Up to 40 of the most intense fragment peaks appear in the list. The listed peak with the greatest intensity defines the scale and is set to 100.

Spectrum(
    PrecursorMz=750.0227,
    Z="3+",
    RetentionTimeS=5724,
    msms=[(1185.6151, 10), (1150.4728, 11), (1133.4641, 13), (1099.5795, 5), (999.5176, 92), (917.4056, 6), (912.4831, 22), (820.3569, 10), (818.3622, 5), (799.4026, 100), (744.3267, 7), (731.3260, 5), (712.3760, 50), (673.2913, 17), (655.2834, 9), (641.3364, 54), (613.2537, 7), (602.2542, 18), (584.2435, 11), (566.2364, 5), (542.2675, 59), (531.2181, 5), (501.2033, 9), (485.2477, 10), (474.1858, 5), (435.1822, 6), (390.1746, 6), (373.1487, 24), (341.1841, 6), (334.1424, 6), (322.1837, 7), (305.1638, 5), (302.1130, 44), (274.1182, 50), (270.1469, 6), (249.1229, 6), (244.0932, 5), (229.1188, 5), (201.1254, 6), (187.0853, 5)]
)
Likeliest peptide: DWAQTAFDQSVSLSAVGYFR
Certainty: 0.99
Elemental formula: C102H146N26O32
Error: -5.9 ppm
Bond coverage: 16 of 19
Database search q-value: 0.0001
Species: Rattus norvegicus
Measured neutral mass: 2247.046 Da
Marked peaks:
244.0932,internal-DQ
274.1182,a2
302.1130,b2
305.1638,y2-NH3
322.1837,y2
373.1487,b3
435.1822,internal-TAFD
485.2477,y3
501.2033,b4
542.2675,y4
584.2435,b5-H2O
602.2542,b5
641.3364,y5
655.2834,b6-H2O
673.2913,b6
712.3760,y6
799.4026,y7
820.3569,b7
912.4831,y8
999.5176,y9
1150.4728,b10
1185.6151,y11

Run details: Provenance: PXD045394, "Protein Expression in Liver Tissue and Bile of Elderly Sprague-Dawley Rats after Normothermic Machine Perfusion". Derived from Rattus norvegicus. Recorded for this sample: strain: Sprague-Dawley; material: liver tissue. Proteins were proteolysed with trypsin. Acquisition was done on impact II.